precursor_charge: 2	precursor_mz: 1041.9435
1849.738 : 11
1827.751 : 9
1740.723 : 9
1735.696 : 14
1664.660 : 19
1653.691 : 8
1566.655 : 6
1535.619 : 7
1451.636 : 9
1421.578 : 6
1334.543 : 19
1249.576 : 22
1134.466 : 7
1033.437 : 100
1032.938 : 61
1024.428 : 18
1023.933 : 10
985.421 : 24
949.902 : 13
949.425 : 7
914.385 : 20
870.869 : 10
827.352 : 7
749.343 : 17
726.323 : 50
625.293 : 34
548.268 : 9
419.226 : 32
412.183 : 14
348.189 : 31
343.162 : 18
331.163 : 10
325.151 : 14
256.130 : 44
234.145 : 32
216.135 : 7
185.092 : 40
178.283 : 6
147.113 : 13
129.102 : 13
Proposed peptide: [Acetyl]-AAASSSDSDSGRAESNEANSK (firm)
Elemental formula: C78H127N27O40; Precursor error: -0.4 ppm; Matched intensity: 96%; Bonds covered: 16 of 20; Protein: BBSome complex member BBS1 (Bbs1, Q3V3N7); Position in protein: 2-22; Organism: Mus musculus; Measured neutral mass: 2081.872 Da; Residues whose order the peaks leave open: S8-D9, S10-R12, A13-E14
Labelled peaks:
1849.738 : 11 b19
1827.751 : 9 y18
1740.723 : 9 y17
1735.696 : 14 b18
1664.660 : 19 b17
1653.691 : 8 y16
1566.655 : 6 y15
1535.619 : 7 b16
1451.636 : 9 y14
1421.578 : 6 b15
1334.543 : 19 b14
1249.576 : 22 y12
1134.466 : 7 b12
1033.437 : 100 p-NH3 2+
1032.938 : 61 p-H2O 2+
1024.428 : 18 ?
1023.933 : 10 ?
985.421 : 24 y20 2+
949.902 : 13 y19 2+
949.425 : 7 y9
914.385 : 20 y18 2+
870.869 : 10 y17 2+
827.352 : 7 y16 2+
749.343 : 17 y7
726.323 : 50 y14 2+
625.293 : 34 y12 2+
548.268 : 9 y5
419.226 : 32 y4
412.183 : 14 b5-H2O
348.189 : 31 y3
343.162 : 18 b4
331.163 : 10 y3-NH3
325.151 : 14 b4-H2O
256.130 : 44 b3
234.145 : 32 y2
216.135 : 7 y2-H2O
185.092 : 40 b2
178.283 : 6 ?
147.113 : 13 y1
129.102 : 13 y1-H2O

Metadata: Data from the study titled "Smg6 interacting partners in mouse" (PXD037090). This one is from Mus musculus. Experimental condition: material: chromatoid body from testis; genotype: control (Smg6 floxed, Ngn3-Cre negative); extract: DDX4 immunoprecipitation (chromatoid body isolation). Digest: trypsin. Mass spectrometer: LTQ Orbitrap Elite. Fragmentation method: HCD.